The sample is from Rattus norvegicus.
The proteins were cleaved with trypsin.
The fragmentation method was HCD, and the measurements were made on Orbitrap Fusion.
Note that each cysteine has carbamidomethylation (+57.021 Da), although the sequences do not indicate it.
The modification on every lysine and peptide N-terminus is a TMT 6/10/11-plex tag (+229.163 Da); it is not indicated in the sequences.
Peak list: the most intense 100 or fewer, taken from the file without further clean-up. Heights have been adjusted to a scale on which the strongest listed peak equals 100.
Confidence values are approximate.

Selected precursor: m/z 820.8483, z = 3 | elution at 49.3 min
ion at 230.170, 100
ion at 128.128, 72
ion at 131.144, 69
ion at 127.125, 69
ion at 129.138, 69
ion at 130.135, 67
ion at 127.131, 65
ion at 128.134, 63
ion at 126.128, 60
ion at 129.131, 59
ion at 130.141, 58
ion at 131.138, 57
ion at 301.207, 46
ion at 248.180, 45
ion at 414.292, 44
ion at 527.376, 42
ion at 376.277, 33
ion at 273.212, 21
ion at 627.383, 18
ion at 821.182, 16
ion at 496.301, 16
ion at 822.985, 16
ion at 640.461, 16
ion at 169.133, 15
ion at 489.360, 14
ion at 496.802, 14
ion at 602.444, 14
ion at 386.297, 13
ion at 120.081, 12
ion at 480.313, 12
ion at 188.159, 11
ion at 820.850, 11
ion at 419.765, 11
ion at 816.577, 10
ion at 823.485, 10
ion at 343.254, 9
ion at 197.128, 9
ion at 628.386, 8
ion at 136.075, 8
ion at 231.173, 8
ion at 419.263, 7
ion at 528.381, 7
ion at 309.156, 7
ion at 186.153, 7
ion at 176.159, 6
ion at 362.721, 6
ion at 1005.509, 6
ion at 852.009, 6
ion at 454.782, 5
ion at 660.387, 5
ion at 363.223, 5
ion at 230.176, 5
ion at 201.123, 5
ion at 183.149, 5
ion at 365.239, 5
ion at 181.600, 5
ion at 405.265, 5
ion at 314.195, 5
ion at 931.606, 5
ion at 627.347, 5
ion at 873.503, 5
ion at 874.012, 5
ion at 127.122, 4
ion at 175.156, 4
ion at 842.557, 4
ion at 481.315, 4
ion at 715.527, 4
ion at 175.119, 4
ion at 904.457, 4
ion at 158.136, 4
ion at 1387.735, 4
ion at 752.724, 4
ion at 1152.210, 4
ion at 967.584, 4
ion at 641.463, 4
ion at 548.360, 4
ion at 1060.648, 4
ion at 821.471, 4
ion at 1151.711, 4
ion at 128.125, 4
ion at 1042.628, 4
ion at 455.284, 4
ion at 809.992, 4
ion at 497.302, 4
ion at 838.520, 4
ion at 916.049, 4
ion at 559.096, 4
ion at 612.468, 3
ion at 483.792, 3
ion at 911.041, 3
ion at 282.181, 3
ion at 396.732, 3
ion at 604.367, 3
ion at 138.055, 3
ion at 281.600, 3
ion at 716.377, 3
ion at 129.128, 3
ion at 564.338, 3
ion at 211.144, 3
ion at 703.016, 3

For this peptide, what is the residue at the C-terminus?
The residue is lysine (K).

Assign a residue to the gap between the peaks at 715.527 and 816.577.
Observed 101.050, residue mass 101.048, matched to threonine (T).

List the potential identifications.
{"ALLLTTSNKEDTLLLK": "very strong, 99%"}

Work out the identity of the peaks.
reporter ion	126.128
reporter ion	127.122
reporter ion	127.125
reporter ion	127.131
reporter ion	128.125
reporter ion	128.128
reporter ion	128.134
reporter ion	129.128
reporter ion	129.131
reporter ion	129.138
reporter ion	130.135
reporter ion	130.141
reporter ion	131.138
reporter ion	131.144
tag ion	230.170
tag ion isotope	231.173
a1	273.212
b1	301.207
y1	376.277
a2	386.297
b2	414.292
y2	489.360
b3	527.376
b3 isotope	528.381
y3	602.444
a4	612.468
b4	640.461
b4 isotope	641.463
int. TSNK	660.387
y4	715.527
int. NKED	716.377
y10(2+)	809.992
y5	816.577
p(3+)	820.850
p(3+) isotope	821.182
b11(2+)	822.985
b11(2+) isotope	823.485
b6	842.557
y11-NH3(2+)	852.009
b12(2+)	873.503
y12(2+)	911.041
y6	931.606
y13(2+)	967.584
y7-H2O	1042.628
y7	1060.648